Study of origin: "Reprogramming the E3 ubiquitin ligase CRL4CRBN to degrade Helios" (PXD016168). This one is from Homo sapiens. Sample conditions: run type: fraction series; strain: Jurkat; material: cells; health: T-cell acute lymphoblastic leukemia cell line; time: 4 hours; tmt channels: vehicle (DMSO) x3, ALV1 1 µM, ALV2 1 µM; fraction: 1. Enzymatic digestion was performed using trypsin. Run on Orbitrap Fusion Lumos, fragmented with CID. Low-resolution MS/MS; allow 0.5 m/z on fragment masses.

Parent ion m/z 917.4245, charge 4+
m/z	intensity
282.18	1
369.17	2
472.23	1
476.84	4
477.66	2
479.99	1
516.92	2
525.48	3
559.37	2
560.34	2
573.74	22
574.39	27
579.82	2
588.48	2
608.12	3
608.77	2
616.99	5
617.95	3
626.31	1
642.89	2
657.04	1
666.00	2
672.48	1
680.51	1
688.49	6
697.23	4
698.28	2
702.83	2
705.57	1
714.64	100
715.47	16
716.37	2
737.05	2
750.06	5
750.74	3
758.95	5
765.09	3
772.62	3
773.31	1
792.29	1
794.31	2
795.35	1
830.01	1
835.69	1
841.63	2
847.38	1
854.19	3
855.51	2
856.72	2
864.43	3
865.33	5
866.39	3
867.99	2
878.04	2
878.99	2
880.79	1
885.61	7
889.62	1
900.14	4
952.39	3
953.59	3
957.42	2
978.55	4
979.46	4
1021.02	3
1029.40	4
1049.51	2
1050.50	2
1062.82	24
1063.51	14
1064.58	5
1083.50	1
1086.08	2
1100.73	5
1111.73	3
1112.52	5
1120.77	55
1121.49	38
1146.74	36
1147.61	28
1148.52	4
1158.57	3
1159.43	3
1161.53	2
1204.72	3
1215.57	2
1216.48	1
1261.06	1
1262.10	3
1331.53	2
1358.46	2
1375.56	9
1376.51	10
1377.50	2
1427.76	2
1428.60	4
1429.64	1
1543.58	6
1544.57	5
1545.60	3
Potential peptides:
1. [Acetyl]-ASPAPPEHAEEGC[Carbamidomethyl]PAPAAEEQAPPSPPPPQASPAER, probability 99%
Mods: acetylation on the N-terminus and carbamidomethylation on C13
Molecular formula: C157H236N44O56S
Theoretical neutral mass: 3665.6693 Da
Backbone bonds with an ion: 10 of 35
From protein: Reticulophagy regulator 1 (RETREG1, Q9H6L5)
Protein positions: 2-37
Protein's organism: Homo sapiens
Measured neutral mass: 3665.669 Da
What each peak is:
952.39  y9
476.84  y9(2+)
573.74  y11(2+)
1427.76  y14
714.64  y14(2+)
750.06  y15(2+)
978.55  y19(2+)
1062.82  y21(2+)
1029.40  b10
1158.57  b11
579.82  b11(2+)
1375.56  b13
1543.58  b15
1021.02  b20(2+)
1120.77  b22(2+)
1146.74  y11 or y23(2+)
1159.43  b11 iso1
1376.51  b13 iso1
1544.57  b15 iso1